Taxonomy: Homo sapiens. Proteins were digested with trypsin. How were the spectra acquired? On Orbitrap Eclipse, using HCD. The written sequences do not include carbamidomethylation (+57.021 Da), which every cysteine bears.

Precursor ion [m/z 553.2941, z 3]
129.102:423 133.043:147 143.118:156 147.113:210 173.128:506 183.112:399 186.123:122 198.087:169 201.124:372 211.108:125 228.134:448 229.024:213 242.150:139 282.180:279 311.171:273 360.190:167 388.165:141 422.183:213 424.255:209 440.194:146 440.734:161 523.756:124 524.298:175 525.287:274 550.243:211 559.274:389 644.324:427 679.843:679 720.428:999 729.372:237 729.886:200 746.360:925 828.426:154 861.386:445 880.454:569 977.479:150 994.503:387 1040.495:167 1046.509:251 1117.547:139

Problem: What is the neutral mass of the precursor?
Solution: That works out to 1656.860 Da: (m/z − 1.00728) × 3.

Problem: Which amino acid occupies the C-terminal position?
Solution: Arginine, R.

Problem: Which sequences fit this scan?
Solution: VTVAGLAGKDPVQCSR - 0.99

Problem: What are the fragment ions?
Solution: 422.183 is y3, 550.243 is y4, 746.360 is y6, 861.386 is y7, 1046.509 is y9, 523.756 is y9^2, 1117.547 is y10, 559.274 is y10^2, 644.324 is y12^2, 679.843 is y13^2, 729.372 is y14^2, 201.124 is b2, 183.112 is b2-H2O, 282.180 is b3-H2O, 173.128 is a2, 186.123 is internal GK, 228.134 is internal VQ, 242.150 is internal AGL, 388.165 is internal VQC, 133.043 is immonium C(cam)

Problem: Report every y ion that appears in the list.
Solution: y3, y4, y6, y7, y9, y10, y12, y13 and y14.